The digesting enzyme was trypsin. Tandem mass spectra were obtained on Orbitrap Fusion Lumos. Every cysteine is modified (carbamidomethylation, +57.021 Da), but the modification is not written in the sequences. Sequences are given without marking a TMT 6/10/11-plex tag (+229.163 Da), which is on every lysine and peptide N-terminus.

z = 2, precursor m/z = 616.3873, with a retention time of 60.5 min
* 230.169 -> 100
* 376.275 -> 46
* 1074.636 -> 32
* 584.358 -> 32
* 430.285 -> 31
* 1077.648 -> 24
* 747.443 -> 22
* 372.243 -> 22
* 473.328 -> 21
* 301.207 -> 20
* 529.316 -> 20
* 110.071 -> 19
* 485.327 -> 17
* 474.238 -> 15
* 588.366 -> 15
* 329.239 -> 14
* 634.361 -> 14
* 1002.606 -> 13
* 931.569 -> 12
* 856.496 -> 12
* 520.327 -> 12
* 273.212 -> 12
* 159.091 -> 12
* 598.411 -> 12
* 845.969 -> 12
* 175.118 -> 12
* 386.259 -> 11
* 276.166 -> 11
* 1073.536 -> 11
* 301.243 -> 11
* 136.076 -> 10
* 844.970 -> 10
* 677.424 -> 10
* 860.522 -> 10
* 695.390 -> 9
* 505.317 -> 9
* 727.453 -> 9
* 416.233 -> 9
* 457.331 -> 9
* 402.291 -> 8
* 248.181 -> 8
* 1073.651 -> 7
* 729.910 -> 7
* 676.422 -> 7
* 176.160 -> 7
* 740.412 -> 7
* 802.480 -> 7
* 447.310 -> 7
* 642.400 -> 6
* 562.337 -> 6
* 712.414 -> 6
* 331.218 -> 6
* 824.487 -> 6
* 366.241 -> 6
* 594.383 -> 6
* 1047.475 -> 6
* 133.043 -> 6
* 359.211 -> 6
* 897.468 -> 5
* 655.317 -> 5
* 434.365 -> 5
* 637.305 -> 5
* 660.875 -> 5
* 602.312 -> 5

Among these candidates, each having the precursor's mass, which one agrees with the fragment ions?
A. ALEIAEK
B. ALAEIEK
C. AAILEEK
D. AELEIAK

(C)
b and y ion matches: 6 for A, 8 for B, 12 for C and 5 for D.

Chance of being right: 0.99
Annotation: 230.169 is whole tag, 273.212 is a1, 301.207 is b1, 372.243 is b2, 376.275 is y1, 457.331 is a3, 485.327 is b3, 505.317 is y2, 598.411 is b4, 634.361 is y3, 727.453 is b5, 747.443 is y4, 856.496 is b6, 860.522 is y5, 931.569 is y6